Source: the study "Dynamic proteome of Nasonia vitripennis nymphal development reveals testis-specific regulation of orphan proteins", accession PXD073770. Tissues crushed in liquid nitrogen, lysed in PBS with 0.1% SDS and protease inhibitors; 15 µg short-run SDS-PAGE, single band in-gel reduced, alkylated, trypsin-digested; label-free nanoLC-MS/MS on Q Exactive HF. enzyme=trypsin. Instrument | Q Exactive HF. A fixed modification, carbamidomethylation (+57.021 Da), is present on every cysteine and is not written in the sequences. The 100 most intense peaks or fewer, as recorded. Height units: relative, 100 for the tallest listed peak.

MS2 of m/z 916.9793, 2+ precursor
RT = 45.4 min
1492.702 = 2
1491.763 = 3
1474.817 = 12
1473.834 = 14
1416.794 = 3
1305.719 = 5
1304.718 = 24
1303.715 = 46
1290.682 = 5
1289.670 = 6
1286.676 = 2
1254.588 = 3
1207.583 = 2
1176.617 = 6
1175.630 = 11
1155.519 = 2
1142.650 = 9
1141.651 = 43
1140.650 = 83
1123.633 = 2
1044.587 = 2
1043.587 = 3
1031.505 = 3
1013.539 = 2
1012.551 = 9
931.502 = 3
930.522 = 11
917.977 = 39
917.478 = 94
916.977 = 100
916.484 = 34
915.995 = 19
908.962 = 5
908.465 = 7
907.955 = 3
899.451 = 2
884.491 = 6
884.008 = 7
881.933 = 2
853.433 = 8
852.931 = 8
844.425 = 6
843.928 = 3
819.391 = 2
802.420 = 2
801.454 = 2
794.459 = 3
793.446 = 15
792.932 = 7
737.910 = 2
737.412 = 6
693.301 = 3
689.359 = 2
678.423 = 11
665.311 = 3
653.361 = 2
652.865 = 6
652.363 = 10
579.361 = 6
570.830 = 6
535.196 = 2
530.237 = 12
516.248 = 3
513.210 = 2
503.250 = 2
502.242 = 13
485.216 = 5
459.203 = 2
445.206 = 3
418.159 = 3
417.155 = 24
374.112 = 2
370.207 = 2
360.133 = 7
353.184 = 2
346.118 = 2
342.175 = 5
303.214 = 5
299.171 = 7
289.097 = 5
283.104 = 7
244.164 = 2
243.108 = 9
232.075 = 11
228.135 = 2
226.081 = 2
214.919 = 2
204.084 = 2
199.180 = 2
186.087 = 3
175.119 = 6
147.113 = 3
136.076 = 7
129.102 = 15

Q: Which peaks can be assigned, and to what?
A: 147.113 is y1 +K, 303.214 is y2 +R, 579.361 is y4 +YI, 678.423 is y5 +V, 793.446 is y6 +D, 930.522 is y7 +H, 1043.587 is y8 +L, 1140.650 is y9 +P, 570.830 is y9++, 1303.715 is y10 +Y, 652.363 is y10++, 1416.794 is y11 +I, 1473.834 is y12 +G, 737.412 is y12++, 801.454 is y13++ +Q, 232.075 is b2 +AC, 360.133 is b3 +Q, 417.155 is b4 +G, 530.237 is b5 +I, 693.301 is b6 +Y, 1155.519 is b10, 1254.588 is b11 +V, 843.928 is b14++ +YIR, 129.102 is y1-H2O, 1123.633 is y9-NH3, 1286.676 is y10-NH3, 792.932 is y13-NH3++, 513.210 is b5-NH3, 204.084 is a2, 502.242 is a5, 665.311 is a6, 908.465 is prec-NH3++, 916.977 is prec++, 186.087 is int. QG, 289.097 is int. CQ, 299.171 is int. QGI, 346.118 is int. CQG, 459.203 is int. CQGI, 136.076 is Imm-Y, 418.159 is b4 13C, 503.250 is a5 13C, 652.865 is y10++ 13C, 653.361 is y10++ 13C2, 737.910 is y12++ 13C, 908.962 is prec-NH3++ 13C, 917.478 is prec++ 13C, 917.977 is prec++ 13C2, 1044.587 is y8 13C, 1141.651 is y9 13C, 1142.650 is y9 13C2, 1304.718 is y10 13C, 1305.719 is y10 13C2

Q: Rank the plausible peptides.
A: {"ACQGIYPLHDVYIRK": "99%"}

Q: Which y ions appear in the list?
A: y1, y2, y4, y5, y6, y7, y8, y9, y10, y11, y12 and y13.